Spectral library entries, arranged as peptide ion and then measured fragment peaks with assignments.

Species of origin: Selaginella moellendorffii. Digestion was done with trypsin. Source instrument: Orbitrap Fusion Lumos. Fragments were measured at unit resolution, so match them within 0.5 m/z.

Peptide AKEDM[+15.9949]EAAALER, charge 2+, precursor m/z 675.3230
444.38	14 b4
488.43	21 y4
559.50	14 y5
560.61	8
564.37	11
573.99	15
575.05	7
595.43	7
599.64	7
612.56	9
613.47	7
615.64	7
618.56	7
622.94	34
623.84	11
626.36	10
630.61	13 y6
631.75	13
633.48	7
634.81	7
639.77	18
640.49	11
641.62	8
642.74	32
643.63	100
644.57	49
645.70	10
647.69	12
650.21	13
652.65	9
654.75	37
655.71	14
656.74	18
657.71	54
658.60	30
659.99	11
661.46	9
662.26	7
663.38	24
664.22	20
665.37	7
666.68	70 p-18^2+
667.53	23
668.84	6
689.75	12
705.68	8
720.06	11
754.76	7
759.70	12 y7
791.66	10
842.73	10
906.56	26 y8
907.61	8 y8 M+1
934.72	7
957.81	8
958.80	8
1021.74	14 y9
1022.72	11 y9 M+1
1086.79	15
1146.81	14
1147.72	10
1150.81	25
1151.78	15
1152.72	12
Assignment confidence: confident